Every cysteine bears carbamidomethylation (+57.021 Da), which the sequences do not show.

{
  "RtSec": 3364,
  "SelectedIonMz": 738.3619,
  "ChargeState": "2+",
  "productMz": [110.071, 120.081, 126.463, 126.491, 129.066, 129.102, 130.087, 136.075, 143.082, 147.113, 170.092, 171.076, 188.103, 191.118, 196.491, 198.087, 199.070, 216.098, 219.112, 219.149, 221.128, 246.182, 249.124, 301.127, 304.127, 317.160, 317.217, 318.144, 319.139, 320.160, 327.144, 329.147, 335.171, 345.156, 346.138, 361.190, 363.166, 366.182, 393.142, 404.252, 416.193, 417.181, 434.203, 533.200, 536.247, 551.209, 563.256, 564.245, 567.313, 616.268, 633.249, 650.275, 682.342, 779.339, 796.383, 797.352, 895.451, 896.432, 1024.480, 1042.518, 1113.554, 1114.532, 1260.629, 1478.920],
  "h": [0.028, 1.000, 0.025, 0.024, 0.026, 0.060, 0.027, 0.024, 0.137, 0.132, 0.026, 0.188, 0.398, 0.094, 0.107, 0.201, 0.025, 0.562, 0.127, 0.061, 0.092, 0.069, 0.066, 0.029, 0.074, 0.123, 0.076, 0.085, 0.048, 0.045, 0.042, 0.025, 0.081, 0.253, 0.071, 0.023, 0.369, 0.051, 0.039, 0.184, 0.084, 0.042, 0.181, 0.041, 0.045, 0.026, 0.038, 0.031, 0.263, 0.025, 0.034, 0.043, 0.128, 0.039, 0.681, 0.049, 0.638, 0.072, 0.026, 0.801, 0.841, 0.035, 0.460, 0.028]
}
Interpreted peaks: 120.081 imm. F | 1113.554 y10+ | 1042.518 y9+ | 796.383 y7+ | 895.451 y8+ | 216.098 b2+ | 1260.629 y11+ | 188.103 a2+ | 363.166 b3+ | 567.313 y5+ | 345.156 b3-H2O+ | 198.087 b2-H2O+ | 404.252 y4+ | 434.203 b4+ | 147.113 y1+ | 682.342 y6+ | 219.112 internal FA | 191.118 internal FA-CO | 221.128 internal TF-CO | 416.193 b4-H2O+ | 335.171 a3+ | 317.217 y3+ | 346.138 b3-NH3+ | 246.182 y2+ | 249.124 internal TF | 129.102 y1-H2O+ | 366.182 internal FAF | 320.160 internal TFA | 417.181 b4-NH3+ | 393.142 internal NDY | 563.256 b5-H2O+ | 564.245 b5-NH3+ | 130.087 y1-NH3+ | 199.070 b2-NH3+ | 329.147 internal VND | 136.075 imm. Y
Peptide: NTFAFVNDYSAVK, 99%
Modifications: none; Elemental formula: C68H98N16O21; Calculated mass: 1474.7092 Da; Share of listed intensity explained: 85%; Backbone bonds with an ion: 11 of 12

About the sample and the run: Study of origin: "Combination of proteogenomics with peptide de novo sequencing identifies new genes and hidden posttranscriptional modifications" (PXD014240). Taxon: Sordaria macrospora. Proteins were subjected to digestion with trypsin.